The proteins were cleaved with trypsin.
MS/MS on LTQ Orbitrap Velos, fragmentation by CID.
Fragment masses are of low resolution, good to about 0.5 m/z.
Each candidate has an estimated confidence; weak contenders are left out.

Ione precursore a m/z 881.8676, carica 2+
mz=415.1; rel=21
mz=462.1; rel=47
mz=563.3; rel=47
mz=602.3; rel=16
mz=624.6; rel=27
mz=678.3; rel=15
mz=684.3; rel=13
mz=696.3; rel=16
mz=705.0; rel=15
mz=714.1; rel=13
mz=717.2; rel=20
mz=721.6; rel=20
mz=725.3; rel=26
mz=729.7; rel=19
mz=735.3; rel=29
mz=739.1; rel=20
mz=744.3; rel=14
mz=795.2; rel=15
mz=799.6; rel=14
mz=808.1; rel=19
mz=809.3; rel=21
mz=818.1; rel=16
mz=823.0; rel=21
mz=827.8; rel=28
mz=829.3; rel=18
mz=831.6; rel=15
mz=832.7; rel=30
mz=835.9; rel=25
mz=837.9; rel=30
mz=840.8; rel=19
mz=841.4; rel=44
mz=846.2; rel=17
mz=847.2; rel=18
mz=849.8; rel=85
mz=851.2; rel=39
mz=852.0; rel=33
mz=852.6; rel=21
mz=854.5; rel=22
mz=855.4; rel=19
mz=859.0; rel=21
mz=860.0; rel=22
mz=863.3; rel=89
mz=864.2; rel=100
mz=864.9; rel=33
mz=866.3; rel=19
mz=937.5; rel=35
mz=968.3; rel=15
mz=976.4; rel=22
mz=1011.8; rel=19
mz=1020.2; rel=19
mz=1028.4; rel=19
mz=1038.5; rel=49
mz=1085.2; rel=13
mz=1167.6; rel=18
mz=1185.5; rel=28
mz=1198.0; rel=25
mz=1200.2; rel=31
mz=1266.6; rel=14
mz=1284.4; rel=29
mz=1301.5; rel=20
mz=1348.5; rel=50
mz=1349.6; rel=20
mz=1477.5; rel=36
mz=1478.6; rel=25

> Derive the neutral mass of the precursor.
1761.721 Da [(m/z − 1.00728) × 2].

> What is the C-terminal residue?
Lysine (K)

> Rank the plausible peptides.
WVEYM(ox)TSDGDTPM(ox)AK
Probability correct: 0.99

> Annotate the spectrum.
m/z 415.1: b3
m/z 462.1: y4
m/z 563.3: y5
m/z 678.3: y6
m/z 717.2: y7-H2O
m/z 725.3: b5
m/z 735.3: y7
m/z 937.5: y9
m/z 1028.4: b8
m/z 1038.5: y10
m/z 1185.5: y11
m/z 1301.5: b11
m/z 1348.5: y12
m/z 1349.6: y12 M+1
m/z 1477.5: y13
m/z 1478.6: y13 M+1

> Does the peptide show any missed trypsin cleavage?
None present.

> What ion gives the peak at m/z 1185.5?
The peak at m/z 1185.5 is assigned to y11, which represents the last 11 residues (MTSDGDTPMAK), charge 1+.

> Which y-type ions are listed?
y4, y5, y6, y7, y9, y10, y11, y12 and y13.

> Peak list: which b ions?
b3, b5, b8 and b11.